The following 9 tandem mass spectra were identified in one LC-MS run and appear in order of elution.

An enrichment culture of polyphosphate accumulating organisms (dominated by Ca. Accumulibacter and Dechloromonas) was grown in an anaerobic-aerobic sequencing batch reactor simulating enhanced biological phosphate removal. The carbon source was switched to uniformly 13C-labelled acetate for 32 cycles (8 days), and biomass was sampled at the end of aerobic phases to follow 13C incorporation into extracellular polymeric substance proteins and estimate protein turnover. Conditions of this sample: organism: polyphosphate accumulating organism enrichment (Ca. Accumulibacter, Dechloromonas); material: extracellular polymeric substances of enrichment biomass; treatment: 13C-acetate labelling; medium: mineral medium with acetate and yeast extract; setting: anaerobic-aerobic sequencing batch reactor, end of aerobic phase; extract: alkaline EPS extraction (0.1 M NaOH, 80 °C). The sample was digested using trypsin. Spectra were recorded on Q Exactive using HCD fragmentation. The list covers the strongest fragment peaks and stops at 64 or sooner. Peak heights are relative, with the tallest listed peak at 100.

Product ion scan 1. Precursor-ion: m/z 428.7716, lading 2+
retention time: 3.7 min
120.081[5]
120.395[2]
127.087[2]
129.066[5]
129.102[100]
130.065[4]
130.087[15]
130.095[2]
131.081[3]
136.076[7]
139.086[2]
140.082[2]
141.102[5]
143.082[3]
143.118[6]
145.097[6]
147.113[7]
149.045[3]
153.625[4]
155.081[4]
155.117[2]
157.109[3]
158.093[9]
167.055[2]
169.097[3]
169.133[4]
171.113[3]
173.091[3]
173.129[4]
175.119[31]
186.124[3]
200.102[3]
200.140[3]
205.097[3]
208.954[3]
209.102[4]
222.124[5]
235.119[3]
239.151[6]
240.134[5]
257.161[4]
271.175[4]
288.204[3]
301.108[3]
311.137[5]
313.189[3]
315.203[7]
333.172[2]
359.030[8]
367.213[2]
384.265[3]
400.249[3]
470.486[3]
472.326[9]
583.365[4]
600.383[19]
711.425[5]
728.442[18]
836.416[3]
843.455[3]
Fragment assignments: 157.109 (y1-H2O), 158.093 (y1-NH3), 175.119 (y1), 239.151 (b2-H2O), 240.134 (b2-NH3), 257.161 (b2), 271.175 (y2-NH3), 288.204 (y2), 313.189 (internal QAL), 367.213 (b3-H2O), 384.265 (y3-NH3), 472.326 (y4), 600.383 (y5), 728.442 (y6)
Proposed peptides:
1. KQQALLR, firm
Mods: none

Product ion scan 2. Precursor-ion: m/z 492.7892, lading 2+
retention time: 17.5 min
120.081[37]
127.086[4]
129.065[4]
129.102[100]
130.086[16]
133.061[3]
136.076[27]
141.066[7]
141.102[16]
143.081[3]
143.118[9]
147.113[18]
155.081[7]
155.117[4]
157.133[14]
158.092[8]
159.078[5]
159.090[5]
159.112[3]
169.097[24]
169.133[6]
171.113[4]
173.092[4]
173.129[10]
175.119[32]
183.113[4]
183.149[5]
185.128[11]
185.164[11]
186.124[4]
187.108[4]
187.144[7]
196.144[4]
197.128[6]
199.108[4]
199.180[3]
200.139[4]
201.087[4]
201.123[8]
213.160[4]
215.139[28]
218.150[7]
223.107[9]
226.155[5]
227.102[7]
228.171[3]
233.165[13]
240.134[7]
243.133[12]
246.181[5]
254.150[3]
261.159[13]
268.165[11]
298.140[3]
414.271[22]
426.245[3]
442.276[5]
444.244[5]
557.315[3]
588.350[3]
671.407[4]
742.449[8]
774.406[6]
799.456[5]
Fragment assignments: 129.102 (y1-H2O), 130.086 (y1-NH3), 147.113 (y1), 215.139 (a2), 228.171 (y2-H2O), 243.133 (b2), 246.181 (y2), 414.271 (y4), 671.407 (y7), 742.449 (y8)
Proposed peptides:
1. IEASGLPAVK, firm
Mods: none

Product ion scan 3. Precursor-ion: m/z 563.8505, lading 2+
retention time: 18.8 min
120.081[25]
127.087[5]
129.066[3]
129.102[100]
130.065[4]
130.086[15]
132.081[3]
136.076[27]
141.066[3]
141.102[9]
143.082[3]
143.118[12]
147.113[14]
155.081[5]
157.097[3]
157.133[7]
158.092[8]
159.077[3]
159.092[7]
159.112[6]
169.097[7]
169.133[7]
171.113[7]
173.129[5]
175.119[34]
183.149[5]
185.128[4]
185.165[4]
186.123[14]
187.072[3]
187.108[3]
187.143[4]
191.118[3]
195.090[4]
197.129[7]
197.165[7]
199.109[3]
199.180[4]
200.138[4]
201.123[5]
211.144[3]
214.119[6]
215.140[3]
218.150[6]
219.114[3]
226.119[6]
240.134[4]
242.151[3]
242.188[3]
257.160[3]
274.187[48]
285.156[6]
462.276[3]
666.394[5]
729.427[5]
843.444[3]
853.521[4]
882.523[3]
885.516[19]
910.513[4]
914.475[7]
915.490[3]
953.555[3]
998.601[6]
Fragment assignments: 158.092 (y1-NH3), 175.119 (y1), 242.188 (b2), 257.160 (y2-NH3), 274.187 (y2), 285.156 (internal GVQ), 729.427 (y6), 853.521 (b8), 885.516 (y8), 998.601 (y9)
Proposed peptides:
1. KIGVQIVDVR, firm
Mods: none

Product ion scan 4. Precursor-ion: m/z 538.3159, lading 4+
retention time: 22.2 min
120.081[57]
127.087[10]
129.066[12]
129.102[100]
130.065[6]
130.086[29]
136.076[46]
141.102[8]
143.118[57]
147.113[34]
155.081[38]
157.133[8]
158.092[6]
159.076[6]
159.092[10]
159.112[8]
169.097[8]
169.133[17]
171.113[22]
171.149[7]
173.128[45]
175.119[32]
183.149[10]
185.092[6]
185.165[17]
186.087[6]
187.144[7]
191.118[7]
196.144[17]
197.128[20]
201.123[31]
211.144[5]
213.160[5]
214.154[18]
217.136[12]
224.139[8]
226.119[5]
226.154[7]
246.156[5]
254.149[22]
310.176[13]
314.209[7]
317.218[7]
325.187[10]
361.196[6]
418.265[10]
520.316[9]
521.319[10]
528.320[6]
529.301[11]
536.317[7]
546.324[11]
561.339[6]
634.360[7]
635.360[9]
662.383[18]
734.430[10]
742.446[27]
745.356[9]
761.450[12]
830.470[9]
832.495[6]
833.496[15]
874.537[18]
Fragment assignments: 129.102 (y1-H2O), 130.086 (y1-NH3), 143.118 (a2), 147.113 (y1), 159.092 (Imm-W), 159.112 (y3++), 171.113 (b2), 201.123 (y4-NH3++), 226.119 (internal APG), 254.149 (internal PGV), 317.218 (y3), 325.187 (b4), 418.265 (y4), 529.301 (y5-NH3), 546.324 (y5), 742.446 (y7)
Proposed peptides:
1. VAPGVIWRKSVSQPVQTGLK, good
Mods: none

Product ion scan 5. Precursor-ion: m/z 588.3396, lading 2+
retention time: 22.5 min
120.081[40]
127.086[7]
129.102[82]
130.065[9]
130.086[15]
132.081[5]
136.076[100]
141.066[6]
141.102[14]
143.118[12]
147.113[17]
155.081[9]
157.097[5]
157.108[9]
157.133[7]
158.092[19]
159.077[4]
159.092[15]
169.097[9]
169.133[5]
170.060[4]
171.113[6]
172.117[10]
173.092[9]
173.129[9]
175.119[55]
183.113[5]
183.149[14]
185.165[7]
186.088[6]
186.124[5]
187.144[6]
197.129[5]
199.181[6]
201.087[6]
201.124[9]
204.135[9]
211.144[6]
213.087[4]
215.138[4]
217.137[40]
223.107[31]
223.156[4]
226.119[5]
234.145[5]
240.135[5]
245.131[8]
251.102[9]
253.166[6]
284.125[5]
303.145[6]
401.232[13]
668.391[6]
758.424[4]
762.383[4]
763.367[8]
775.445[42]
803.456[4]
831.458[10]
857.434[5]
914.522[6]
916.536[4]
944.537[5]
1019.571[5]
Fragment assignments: 136.076 (Imm-Y), 157.108 (y1-H2O), 158.092 (y1-NH3), 175.119 (y1), 217.137 (a2), 245.131 (b2), 401.232 (b3), 668.391 (b6), 758.424 (y7-NH3), 775.445 (y7), 803.456 (a7), 831.458 (b7), 914.522 (y8-NH3), 944.537 (b8)
Proposed peptides:
1. MIRPGLYLGR, firm
Mods: none

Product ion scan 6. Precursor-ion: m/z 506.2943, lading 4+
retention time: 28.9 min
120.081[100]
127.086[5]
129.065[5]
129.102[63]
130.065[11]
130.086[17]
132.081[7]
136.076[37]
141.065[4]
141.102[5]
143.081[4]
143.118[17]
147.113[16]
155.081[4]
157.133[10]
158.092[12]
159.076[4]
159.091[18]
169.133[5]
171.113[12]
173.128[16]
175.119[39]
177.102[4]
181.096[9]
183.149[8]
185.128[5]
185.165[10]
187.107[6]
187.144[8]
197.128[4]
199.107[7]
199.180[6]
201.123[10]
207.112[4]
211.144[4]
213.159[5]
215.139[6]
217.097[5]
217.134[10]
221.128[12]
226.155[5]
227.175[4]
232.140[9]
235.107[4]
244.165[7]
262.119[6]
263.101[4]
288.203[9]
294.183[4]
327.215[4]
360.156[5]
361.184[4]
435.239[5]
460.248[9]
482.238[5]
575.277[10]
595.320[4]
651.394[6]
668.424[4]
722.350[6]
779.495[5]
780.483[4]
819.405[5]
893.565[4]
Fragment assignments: 120.081 (Imm-F), 143.118 (a2), 158.092 (y1-NH3), 171.113 (b2), 175.119 (y1), 181.096 (y3++), 232.140 (y2), 327.215 (b3), 360.156 (internal PFD), 361.184 (y3), 460.248 (y4), 575.277 (y5), 651.394 (b6), 722.350 (y6), 779.495 (b7), 819.405 (y7)
Proposed peptides:
1. GLRPQVKPTLIPFDVEGR, firm
Mods: none

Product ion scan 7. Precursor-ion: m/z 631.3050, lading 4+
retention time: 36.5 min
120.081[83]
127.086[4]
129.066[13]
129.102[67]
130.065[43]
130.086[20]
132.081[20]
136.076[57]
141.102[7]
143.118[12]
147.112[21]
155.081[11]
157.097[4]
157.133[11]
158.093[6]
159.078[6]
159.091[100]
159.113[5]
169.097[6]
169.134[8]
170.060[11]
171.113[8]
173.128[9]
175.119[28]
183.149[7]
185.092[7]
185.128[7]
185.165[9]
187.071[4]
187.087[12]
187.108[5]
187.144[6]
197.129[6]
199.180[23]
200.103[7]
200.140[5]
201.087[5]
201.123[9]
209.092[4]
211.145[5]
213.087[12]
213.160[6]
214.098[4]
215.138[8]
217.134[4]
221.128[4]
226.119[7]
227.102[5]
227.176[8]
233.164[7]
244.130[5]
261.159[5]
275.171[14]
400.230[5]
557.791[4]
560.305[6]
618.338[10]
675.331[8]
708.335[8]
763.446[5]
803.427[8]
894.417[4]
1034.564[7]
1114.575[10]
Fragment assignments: 129.102 (y1-H2O), 130.086 (y1-NH3), 136.076 (Imm-Y), 147.112 (y1), 159.091 (Imm-W), 187.087 (y4-NH3++), 200.103 (internal AGA), 200.140 (y2-H2O), 201.123 (y2-NH3), 226.119 (b2-H2O), 227.102 (b2-NH3), 244.130 (b2), 275.171 (y3), 557.791 (y11++), 560.305 (y6), 675.331 (y7), 708.335 (b6), 803.427 (y8), 894.417 (b7), 1114.575 (y11)
Proposed peptides:
1. DKMYGIWWAGAEPDVKDVADGAK, good
Mods: none

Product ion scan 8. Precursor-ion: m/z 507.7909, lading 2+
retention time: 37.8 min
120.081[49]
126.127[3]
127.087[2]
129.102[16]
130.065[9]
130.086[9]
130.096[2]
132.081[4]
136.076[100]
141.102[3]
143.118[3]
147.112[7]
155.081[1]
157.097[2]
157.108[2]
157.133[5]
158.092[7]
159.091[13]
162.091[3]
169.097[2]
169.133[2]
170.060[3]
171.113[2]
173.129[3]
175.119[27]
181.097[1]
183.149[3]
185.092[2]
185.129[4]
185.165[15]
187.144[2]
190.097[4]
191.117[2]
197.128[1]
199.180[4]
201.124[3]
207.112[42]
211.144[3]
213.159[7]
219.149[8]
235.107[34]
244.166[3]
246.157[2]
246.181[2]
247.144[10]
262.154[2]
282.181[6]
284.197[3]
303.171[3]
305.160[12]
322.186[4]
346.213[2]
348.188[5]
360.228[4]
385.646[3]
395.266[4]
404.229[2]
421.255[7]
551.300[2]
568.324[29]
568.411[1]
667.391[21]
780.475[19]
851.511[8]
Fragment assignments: 120.081 (Imm-F), 136.076 (Imm-Y), 157.108 (y1-H2O), 157.133 (internal AL-CO), 158.092 (y1-NH3), 175.119 (y1), 185.129 (internal AL), 185.165 (internal LV-CO), 207.112 (a2), 213.159 (internal LV), 219.149 (internal VF-CO), 235.107 (b2), 247.144 (internal VF), 284.197 (internal ALV), 305.160 (y2-NH3), 322.186 (y2), 346.213 (internal VFV), 348.188 (b3), 360.228 (internal LVF), 404.229 (y3-NH3), 421.255 (y3), 551.300 (y4-NH3), 568.324 (y4), 667.391 (y5), 780.475 (y6), 851.511 (y7)
Proposed peptides:
1. YALVFVFR, firm
Mods: none

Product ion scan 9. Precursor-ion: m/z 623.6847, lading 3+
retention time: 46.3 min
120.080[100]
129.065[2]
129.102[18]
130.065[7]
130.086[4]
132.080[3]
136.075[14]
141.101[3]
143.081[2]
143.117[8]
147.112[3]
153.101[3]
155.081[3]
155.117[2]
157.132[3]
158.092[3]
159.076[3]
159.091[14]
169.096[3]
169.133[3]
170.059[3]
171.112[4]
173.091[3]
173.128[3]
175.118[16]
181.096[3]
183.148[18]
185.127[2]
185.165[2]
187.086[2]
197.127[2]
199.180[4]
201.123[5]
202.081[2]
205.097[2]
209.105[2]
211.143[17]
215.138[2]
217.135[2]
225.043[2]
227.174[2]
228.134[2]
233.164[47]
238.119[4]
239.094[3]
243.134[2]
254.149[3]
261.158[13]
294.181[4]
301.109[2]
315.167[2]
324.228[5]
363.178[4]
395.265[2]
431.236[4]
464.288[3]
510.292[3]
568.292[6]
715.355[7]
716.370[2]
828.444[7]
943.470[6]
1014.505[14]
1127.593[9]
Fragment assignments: 120.080 (Imm-F), 143.117 (internal LG-CO), 157.132 (internal LA-CO), 158.092 (y1-NH3), 159.076 (internal GT), 171.112 (internal LG), 175.118 (y1), 183.148 (internal PL-CO), 185.127 (internal LA), 199.180 (internal IL-CO), 211.143 (internal PL), 227.174 (internal IL), 233.164 (a2), 261.158 (b2), 324.228 (internal PLL), 395.265 (internal PLLA), 431.236 (y3), 510.292 (internal PLLAD), 568.292 (y4), 715.355 (y5), 828.444 (y6), 943.470 (y7), 1014.505 (y8), 1127.593 (y9)
Proposed peptides:
1. FILGTPLLADIFHQQR, firm
Mods: none